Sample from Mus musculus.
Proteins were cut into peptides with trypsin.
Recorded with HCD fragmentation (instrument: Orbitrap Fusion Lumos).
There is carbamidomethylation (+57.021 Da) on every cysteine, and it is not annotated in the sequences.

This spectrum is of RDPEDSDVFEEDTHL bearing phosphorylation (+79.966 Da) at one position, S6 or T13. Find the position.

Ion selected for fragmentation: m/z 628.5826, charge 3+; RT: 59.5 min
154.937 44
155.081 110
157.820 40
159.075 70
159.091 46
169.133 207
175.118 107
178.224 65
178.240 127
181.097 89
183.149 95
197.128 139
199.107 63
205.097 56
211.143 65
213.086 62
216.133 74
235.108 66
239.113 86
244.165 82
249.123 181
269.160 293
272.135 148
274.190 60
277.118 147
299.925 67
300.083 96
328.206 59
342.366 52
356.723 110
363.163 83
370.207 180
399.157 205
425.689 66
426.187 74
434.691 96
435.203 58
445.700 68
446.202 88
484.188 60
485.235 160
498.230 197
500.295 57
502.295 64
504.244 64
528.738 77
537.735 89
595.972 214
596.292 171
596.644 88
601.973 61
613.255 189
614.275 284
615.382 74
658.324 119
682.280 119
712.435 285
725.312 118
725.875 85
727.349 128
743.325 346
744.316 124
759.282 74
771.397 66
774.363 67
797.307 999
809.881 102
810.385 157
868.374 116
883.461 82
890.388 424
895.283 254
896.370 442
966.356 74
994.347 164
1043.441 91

The site of modification is S6; the peptide is RDPEDS[Phospho]DVFEEDTHL. It is S6, and not T13, that fits y5 at 614.275, y6 at 743.325 and y7 at 890.388.

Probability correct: 99%
Labelled peaks:
- 269.16: y2
- 370.21: y3
- 485.24: y4
- 614.28: y5
- 743.33: y6
- 890.39: y7
- 445.70: y7++
- 272.14: b2
- 498.23: b4
- 613.26: b5
- 895.28: b7
- 994.35: b8
- 725.31: y6-H2O
- 682.28: b6-H3PO4
- 797.31: b7-H3PO4
- 399.16: b7-H3PO4++
- 896.37: b8-H3PO4
- 1043.44: b9-H3PO4
- 966.36: a8
- 213.09: DP internal
- 239.11: TH internal
- 249.12: FE-CO internal
- 277.12: FE internal